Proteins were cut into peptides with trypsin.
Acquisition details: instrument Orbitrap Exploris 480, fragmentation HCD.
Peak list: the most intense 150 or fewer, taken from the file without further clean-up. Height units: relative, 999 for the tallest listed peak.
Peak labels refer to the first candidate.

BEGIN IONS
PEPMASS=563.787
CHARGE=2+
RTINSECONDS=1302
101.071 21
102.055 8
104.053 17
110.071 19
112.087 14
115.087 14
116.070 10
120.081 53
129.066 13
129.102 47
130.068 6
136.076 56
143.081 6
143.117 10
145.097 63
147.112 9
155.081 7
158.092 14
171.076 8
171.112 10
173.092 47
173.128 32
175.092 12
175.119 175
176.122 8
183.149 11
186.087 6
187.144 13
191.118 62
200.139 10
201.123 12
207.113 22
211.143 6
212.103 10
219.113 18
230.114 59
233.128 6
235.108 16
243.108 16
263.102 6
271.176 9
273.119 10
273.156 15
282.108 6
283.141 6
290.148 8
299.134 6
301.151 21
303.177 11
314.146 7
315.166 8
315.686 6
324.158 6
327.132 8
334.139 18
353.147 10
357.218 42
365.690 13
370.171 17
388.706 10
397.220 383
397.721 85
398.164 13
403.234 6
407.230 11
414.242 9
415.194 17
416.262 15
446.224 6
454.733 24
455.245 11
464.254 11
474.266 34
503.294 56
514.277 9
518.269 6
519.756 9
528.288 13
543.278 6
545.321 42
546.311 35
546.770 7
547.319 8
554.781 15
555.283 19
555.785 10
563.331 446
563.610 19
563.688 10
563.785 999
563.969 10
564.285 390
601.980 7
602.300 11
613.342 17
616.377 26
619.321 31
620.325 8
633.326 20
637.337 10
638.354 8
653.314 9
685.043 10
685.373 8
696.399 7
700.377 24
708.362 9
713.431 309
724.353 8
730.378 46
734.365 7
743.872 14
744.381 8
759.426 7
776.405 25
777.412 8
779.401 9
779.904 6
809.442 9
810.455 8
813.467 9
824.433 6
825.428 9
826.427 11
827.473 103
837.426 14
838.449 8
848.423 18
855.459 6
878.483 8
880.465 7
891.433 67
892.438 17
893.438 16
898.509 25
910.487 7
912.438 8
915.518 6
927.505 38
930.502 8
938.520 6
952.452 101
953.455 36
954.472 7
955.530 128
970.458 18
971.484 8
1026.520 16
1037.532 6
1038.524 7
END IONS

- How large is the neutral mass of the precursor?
  Neutral mass = 2 × (m/z − 1.00728) = 1125.559 Da.

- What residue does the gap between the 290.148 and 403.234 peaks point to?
  Delta = 113.086; match: leucine or isoleucine (L/I) (residue mass 113.084).

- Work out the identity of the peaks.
  175.12: y1, 290.15: y2, 403.23: y3, 474.27: y4, 315.69: y5++, 397.22: y6++, 454.73: y7++, 219.11: b2, 334.14: b3, 837.43: b7, 952.45: b8, 158.09: y1-NH3, 273.12: y2-NH3, 613.34: y5-NH3, 776.41: y6-NH3, 388.71: y6-NH3++, 891.43: y7-NH3, 446.22: y7-NH3++, 519.76: y8-NH3++, 191.12: a2, 554.78: prec-H2O++, 563.79: prec++, 112.09: imm(R-NH3), 120.08: imm(F), 136.08: imm(Y), 176.12: y1 13C, 397.72: y6++ 13C, 555.28: prec-H2O++ 13C, 555.79: prec-H2O++ 13C2, 564.29: prec++ 13C, 777.41: y6-NH3 13C, 892.44: y7-NH3 13C, 893.44: y7-NH3 13C2, 953.46: b8 13C

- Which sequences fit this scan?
  1) AFDYRAIDR (almost certain, 99%)